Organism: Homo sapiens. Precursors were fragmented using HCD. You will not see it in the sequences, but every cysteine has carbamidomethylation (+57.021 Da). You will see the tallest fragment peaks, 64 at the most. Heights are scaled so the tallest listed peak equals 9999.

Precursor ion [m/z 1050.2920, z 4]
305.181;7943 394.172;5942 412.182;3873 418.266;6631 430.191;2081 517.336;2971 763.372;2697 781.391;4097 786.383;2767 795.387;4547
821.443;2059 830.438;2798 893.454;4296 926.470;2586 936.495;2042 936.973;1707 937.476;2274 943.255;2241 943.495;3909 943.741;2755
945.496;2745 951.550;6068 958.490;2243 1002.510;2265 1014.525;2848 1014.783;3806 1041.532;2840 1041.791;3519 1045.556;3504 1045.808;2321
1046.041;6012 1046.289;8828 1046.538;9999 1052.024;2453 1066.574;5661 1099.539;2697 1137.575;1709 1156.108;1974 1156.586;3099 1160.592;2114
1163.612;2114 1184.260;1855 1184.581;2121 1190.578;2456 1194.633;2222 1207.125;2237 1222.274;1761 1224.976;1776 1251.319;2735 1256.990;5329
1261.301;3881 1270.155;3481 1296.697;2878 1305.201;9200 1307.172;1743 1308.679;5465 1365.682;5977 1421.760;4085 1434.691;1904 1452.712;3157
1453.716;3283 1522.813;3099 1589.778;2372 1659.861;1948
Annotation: parent-NH3^4 M+2 = 1046.538 | y24^2 = 1305.201 | parent-NH3^4 M+1 = 1046.289 | y3 = 305.181 | y4 = 418.266 | y9 = 951.550 | parent-NH3^4 = 1046.041 | b13 = 1365.682 | y10 = 1066.574 | y12 = 1308.679 | y34^3 = 1256.990 | b15^2 = 795.387 | b17^2 = 893.454 | y13 = 1421.760 | b5-H2O = 412.182 | b24^2 = 1270.155 | b14 M+1 = 1453.716 | b14 = 1452.712 | b32^3 = 1156.586 | y14 = 1522.813 | y5 = 517.336 | y24-NH3^2 = 1296.697 | y15^2 = 830.438 | b15-H2O^2 = 786.383 | b8 = 763.372 | b21^2 = 1099.539 | b26^3 = 926.470 | b15 = 1589.778 | parent-H2O^4 = 1045.808 | b18^2 M+1 = 937.476 | y22^2 = 1207.125 | y11 = 1194.633 | y21^2 = 1163.612 | b5 = 430.191 | y15-H2O^2 = 821.443 | b22^2 = 1156.108 | y15 = 1659.861 | b14-H2O = 1434.691 | b11 = 1137.575 | b18^2 = 936.973
Shortlist:
  SGPSTPHVNFLLDSHPVSPEVIVEHTLNQN(+0.98)GYTLVITGK, probability 0.98
PTMs: deamidation on N30 | Formula: C188H293N49O60 | Mass error: +0.2 ppm | Bonds covered: 21 of 38 | Protein match: Hepatocyte growth factor receptor (MET, P08581) | Order not fixed by the main ion series: S1-T5, P6-V8, N9-L11, L12-D13, P16-V17, P19-V21, V23-E24, G31-Y32, T33-L34, T37-K39